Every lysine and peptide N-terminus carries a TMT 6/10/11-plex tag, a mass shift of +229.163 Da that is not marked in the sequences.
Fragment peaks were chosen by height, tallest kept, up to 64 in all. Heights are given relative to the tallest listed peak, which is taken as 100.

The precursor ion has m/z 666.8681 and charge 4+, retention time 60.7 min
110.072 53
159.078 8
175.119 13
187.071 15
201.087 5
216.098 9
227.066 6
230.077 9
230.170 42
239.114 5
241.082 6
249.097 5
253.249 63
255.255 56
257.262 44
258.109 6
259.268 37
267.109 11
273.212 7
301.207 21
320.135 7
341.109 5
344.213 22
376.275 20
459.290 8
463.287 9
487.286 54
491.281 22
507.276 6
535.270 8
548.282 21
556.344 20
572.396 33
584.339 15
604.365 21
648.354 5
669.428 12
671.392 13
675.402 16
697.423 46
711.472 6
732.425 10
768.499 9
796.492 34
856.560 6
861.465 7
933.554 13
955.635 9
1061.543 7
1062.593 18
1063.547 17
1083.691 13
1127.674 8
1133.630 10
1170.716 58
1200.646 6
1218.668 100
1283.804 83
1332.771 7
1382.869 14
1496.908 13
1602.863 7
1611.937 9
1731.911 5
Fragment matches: [(175.119, "y1 +R"), (548.282, "y4 +PFE"), (1218.668, "y8"), (1602.863, "y12"), (1731.911, "y13 +E"), (301.207, "b1 +A"), (487.286, "b2 +W"), (584.339, "b3 +P"), (697.423, "b4 +L"), (796.492, "b5 +V"), (933.554, "b6 +H"), (1062.593, "b7 +E"), (1133.630, "b8 +A"), (1200.646, "y8-H2O"), (273.212, "a1"), (459.290, "a2"), (556.344, "a3"), (669.428, "a4"), (768.499, "a5"), (671.392, "internal-PSKE"), (110.072, "imm(H)"), (230.170, "tag ion")]
Best candidate: AWPLVHEAVVDPSKEPFER
Confidence: 99%
Mods: only the fixed ones
Theoretical neutral mass: 2663.4477 Da
Precursor error: -1.7 ppm
Intensity explained: 42%
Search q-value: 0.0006
Precursor neutral mass: 2663.443 Da
Order not shown by the fragments: V9-D11, P12-E15, P16-E18

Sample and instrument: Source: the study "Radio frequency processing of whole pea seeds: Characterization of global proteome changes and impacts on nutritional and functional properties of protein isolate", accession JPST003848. The biological source of the sample is Lathyrus oleraceus subsp. oleraceus. Sample details: material: seed protein isolate. Protease for the digest: trypsin. Instrument for these spectra: Q Exactive.